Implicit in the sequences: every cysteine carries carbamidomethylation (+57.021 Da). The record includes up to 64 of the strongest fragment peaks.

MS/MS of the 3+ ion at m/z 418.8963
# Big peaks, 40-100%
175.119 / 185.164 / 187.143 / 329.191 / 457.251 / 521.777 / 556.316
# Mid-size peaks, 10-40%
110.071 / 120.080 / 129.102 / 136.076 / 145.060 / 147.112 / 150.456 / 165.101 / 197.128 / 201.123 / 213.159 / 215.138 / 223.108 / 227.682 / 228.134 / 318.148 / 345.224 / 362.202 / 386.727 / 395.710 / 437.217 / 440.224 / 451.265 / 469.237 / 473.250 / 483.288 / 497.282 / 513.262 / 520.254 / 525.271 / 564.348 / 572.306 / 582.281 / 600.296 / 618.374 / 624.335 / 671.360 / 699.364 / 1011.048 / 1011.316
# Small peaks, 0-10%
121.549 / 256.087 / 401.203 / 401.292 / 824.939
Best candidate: LVESGGGVVQPGR (secure, 99%)
Molecular formula: C53H91N17O18; Share of listed intensity explained: 43%; Cleavages seen: 6 of 12; Measured neutral mass: 1253.667 Da
Fragment matches:
329.191: y3
556.316: y5
185.164: a2
457.251: y4
175.119: y1
525.271: b6-H2O
600.296: b7
228.134: VQ internal
213.159: b2
699.364: b8
440.224: y4-NH3
572.306: a7
582.281: b7-H2O
145.060: SG internal
165.101: y3^2+

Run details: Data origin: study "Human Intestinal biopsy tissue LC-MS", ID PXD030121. Source organism: Homo sapiens. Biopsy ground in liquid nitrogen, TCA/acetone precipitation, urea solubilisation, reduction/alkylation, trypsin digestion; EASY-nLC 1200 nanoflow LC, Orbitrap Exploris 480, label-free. The sample: material: colon biopsy tissue; clinical group: severe ulcerative colitis; treatment: none (no infliximab history). Proteolysis was carried out with trypsin. Which instrument and fragmentation? Orbitrap Exploris 480 and HCD.